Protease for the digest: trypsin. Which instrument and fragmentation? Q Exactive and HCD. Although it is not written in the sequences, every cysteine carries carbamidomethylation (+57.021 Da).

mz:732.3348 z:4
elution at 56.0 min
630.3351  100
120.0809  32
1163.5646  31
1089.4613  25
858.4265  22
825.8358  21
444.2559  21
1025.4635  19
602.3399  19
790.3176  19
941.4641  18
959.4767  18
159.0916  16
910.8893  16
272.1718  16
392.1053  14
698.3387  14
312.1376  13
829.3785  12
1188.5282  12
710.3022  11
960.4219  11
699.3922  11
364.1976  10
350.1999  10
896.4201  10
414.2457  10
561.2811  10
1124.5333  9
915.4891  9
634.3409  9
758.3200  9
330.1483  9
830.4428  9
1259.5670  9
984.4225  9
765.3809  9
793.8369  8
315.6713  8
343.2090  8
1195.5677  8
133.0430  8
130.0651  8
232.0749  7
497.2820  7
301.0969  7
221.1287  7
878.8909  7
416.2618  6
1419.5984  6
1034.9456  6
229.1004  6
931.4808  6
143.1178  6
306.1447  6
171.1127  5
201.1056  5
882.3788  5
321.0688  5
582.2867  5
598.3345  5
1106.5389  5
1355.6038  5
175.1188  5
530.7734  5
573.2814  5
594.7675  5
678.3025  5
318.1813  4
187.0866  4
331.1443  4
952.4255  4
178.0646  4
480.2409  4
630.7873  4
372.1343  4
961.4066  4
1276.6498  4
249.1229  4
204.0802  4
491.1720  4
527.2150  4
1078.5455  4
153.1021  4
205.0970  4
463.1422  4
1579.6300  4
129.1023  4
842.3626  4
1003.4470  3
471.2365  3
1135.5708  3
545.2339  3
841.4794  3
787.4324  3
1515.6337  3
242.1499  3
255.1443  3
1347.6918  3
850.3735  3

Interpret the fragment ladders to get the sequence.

Precursor m/z = 732.3348, charge = 4+, neutral mass = 2925.310 Da.

Start at 19.018 (water plus a proton) and follow the y series from the C-terminus:
y1 175.1188: +156.1010 = R
y2 272.1718: +97.0530 = P
y3 343.2090: +71.0372 = A
y4 414.2457: +71.0367 = A
y5 561.2811: +147.0354 = M(+15.99)
y6 698.3387: +137.0576 = H
y7 829.3785: +131.0398 = M
y8 960.4219: +131.0434 = M
y9 1089.4613: +129.0394 = E
y10 1188.5282: +99.0669 = V
y11 1259.5670: +71.0388 = A
y12 1419.5984: +160.0314 = C(+57.02)
y13 1579.6300: +160.0316 = C(+57.02)
Step from the last y ion to MH+: 1346.69 = an unresolved gap

We read the b series from the N-terminus, starting from a proton (1.007):
b(n) 444.2559: +443.2486 = an unresolved gap
b(n) 630.3351: +186.0792 = W
b(n) 858.4265: +228.0914 = possibly D + L/I, or E + V, or M + P, or N + N
b(n) 959.4767: +101.0502 = T
b(n) 1106.5389: +147.0622 = F
b(n) 1163.5646: +57.0257 = G
b(n) 1276.6498: +113.0852 = L/I
b(n) 1347.6918: +71.0420 = A

Combined: <gap 443.2486>W<gap 228.0914>TFGLACCAVEMMHM(ox)AAPR. These steps give only the mass of each gap. L = Leu or Ile.

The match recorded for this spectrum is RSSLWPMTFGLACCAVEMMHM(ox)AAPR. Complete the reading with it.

443.2486: RSSL, 443.249 by calculation
228.0914: PM, 228.093 by calculation
Whole peptide: calculated 2925.304 Da, measured 2925.310.

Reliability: almost certain, 99%
What each peak is:
  175.12 y1 +R
  272.17 y2 +P
  343.21 y3 +A
  414.25 y4 +A
  561.28 y5 +M(ox)
  698.34 y6 +H
  829.38 y7 +M
  960.42 y8 +M
  1089.46 y9 +E
  545.23 y9²⁺
  1188.53 y10 +V
  594.77 y10²⁺
  1259.57 y11 +A
  1419.60 y12 +C
  710.30 y12²⁺
  1579.63 y13 +C
  790.32 y13²⁺
  527.22 y13³⁺
  825.84 y14²⁺ +A
  882.38 y15²⁺ +L
  910.89 y16²⁺ +G
  984.42 y17²⁺ +F
  1034.95 y18²⁺ +T
  444.26 b4
  630.34 b5 +W
  315.67 b5²⁺
  364.20 b6²⁺ +P
  858.43 b7 +M
  959.48 b8 +T
  480.24 b8²⁺
  1106.54 b9 +F
  1163.56 b10 +G
  582.29 b10²⁺
  1276.65 b11 +L
  1347.69 b12 +A
  255.14 y2-NH3
  497.28 y5-CH4SO
  634.34 y6-CH4SO
  765.38 y7-CH4SO
  896.42 y8-CH4SO
  1025.46 y9-CH4SO
  1124.53 y10-CH4SO
  1195.57 y11-CH4SO
  1355.60 y12-CH4SO
  678.30 y12-CH4SO²⁺
  1515.63 y13-CH4SO
  758.32 y13-CH4SO²⁺
  793.84 y14-CH4SO²⁺
  850.37 y15-CH4SO²⁺
  878.89 y16-CH4SO²⁺
  952.43 y17-CH4SO²⁺
  941.46 b8-H2O
  471.24 b8-H2O²⁺
  573.28 b10-H2O²⁺
  416.26 a4
  602.34 a5
  931.48 a8
  1078.55 a9
  1135.57 a10
  143.12 int GL-CO
  171.11 int GL
  201.11 int PM-CO
  204.08 int AC-CO
  205.10 int FG
  221.13 int TF-CO
  229.10 int PM
  232.07 int AC
  242.15 int GLA
  249.12 int TF
  306.14 int TFG
  312.14 int PMT-H2O
  318.18 int FGL
  321.07 int CC
  330.15 int PMT
  331.14 int CAV
  392.11 int ACC
  463.14 int ACCA
  491.17 int CCAV
  120.08 imm. F
  133.04 imm. C(cam)
  159.09 imm. W